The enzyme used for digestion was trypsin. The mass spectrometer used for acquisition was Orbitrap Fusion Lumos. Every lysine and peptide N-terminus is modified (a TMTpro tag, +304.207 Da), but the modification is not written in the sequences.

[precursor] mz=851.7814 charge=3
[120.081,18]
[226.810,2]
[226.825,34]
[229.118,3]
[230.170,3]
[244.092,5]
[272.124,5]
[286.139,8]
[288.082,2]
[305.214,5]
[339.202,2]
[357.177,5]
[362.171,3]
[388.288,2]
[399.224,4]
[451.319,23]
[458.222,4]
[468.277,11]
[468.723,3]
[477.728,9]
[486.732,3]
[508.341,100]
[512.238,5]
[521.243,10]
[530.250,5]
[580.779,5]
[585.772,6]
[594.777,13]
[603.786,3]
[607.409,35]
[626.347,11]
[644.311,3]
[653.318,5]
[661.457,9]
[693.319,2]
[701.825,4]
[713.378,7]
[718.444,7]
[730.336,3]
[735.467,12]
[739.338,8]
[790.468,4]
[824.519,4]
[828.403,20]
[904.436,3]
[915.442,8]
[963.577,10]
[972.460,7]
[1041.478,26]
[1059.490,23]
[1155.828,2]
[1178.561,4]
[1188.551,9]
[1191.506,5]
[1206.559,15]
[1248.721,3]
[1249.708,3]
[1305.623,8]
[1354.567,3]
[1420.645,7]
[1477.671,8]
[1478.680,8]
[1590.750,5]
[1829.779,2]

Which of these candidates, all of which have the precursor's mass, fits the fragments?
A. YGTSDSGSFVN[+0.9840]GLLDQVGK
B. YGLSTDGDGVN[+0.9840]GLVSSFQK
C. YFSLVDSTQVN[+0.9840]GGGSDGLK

A
b and y ions with a match: 18 for A, 2 for B and 2 for C.

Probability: 98%
Annotation: 508.341 [y2], 607.409 [y3], 1041.478 [b8-H2O], 1059.490 [b8], 451.319 [y1], 828.403 [b5], 120.081 [immonium F], 1206.559 [b9], 735.467 [y4], 468.277 [b1], 626.347 [b3], 963.577 [y6], 1188.551 [b9-H2O], 1305.623 [b10], 1478.680 [b12 13C], 286.139 [int(N[+0.9840]GL)], 1477.671 [b12], 915.442 [b6], 1420.645 [b11], 972.460 [b7], 718.444 [y4-NH3], 713.378 [b4], 357.177 [int(LDQ)], 272.124 [int(VN[+0.9840]G)], 305.214 [whole tag], 244.092 [int(DQ)], 1590.750 [b13], 399.224 [int(N[+0.9840]GLL)], 1178.561 [a9], 1248.721 [y9], 362.171 [int(FVN[+0.9840])], 229.118 [int(LD)]